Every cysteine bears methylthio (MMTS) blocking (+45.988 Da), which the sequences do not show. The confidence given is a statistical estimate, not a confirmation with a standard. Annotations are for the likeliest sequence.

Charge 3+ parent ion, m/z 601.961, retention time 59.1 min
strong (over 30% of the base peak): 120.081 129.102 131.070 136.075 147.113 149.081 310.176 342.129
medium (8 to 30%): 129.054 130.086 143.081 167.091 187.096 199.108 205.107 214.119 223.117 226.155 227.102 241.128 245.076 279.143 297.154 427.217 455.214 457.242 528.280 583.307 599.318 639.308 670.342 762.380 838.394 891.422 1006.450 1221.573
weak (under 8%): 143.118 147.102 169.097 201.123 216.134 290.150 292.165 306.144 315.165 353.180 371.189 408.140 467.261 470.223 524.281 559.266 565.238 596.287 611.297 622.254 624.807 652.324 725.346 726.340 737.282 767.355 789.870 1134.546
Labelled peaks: [(147.11, "y1"), (310.18, "y2"), (457.24, "y3"), (528.28, "y4"), (599.32, "y5"), (762.38, "y6"), (891.42, "y7"), (1006.45, "y8"), (1134.55, "y9"), (1221.57, "y10"), (611.30, "y10 2+"), (725.35, "y12 2+"), (789.87, "y13 2+"), (838.39, "y14 2+"), (226.16, "b2"), (470.22, "b4"), (583.31, "b5"), (670.34, "b6"), (129.10, "y1-H2O"), (130.09, "y1-NH3"), (292.17, "y2-H2O"), (559.27, "y9-NH3 2+"), (169.10, "b3-H2O 2+"), (227.10, "b4-NH3 2+"), (652.32, "b6-H2O"), (596.29, "prec-NH3 3+"), (143.08, "internal-AA"), (201.12, "internal-IS"), (216.13, "internal-SK"), (245.08, "internal-ED"), (290.15, "internal-AAF"), (306.14, "internal-YAA"), (342.13, "internal-PED"), (408.14, "internal-DEY"), (455.21, "internal-PEDI"), (120.08, "imm F"), (136.08, "imm Y")]
Best hit: KPEDISKDEYAAFYK, probability 99%
Chemical formula: C83H122N18O27
Intensity explained: 65%
Observed mass: 1802.861 Da

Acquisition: The sample was prepared from Marchantia polymorpha. Protein cleavage by trypsin. Instrument: Orbitrap Exploris 480, HCD.